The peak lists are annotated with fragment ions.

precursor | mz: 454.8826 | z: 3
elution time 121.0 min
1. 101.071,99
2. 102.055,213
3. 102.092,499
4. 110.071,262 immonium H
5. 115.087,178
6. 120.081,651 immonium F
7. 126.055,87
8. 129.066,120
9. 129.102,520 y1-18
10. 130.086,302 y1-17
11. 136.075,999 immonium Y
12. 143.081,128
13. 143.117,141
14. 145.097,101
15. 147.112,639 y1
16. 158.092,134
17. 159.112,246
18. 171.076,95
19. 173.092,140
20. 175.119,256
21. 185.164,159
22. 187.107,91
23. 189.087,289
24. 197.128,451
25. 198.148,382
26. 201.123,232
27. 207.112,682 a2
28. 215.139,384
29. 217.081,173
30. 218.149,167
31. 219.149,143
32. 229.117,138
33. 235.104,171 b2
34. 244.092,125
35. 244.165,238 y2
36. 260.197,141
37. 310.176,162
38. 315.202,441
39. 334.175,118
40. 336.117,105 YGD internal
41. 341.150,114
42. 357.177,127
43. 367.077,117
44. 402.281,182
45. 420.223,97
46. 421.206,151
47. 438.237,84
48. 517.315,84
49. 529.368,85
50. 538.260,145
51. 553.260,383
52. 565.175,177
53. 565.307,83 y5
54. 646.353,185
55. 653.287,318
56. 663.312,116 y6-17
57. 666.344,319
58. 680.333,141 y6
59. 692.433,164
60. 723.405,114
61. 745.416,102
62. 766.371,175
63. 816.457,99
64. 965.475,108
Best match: SFYGDLDSPHPK - very strong
Monoisotopic mass: 1361.6252 Da
Explained intensity: 34%
Cleavages seen: 5 of 11
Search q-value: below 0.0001
Protein's organism: Danio rerio
Precursor neutral mass: 1361.626 Da
Residues whose order the peaks leave open: S1-F2, Y3-L6, S8-H10
Likely co-fragmented peptide: EELTAAVEDVRK (3+), giving 402.281 y3; 646.353 y5; 745.416 y6; 816.457 y7

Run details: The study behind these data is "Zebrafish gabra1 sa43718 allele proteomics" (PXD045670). The biological source of the sample is Danio rerio. Sample conditions: material: whole brain homogenate. Cleavage enzyme: trypsin. These spectra were measured on Q Exactive.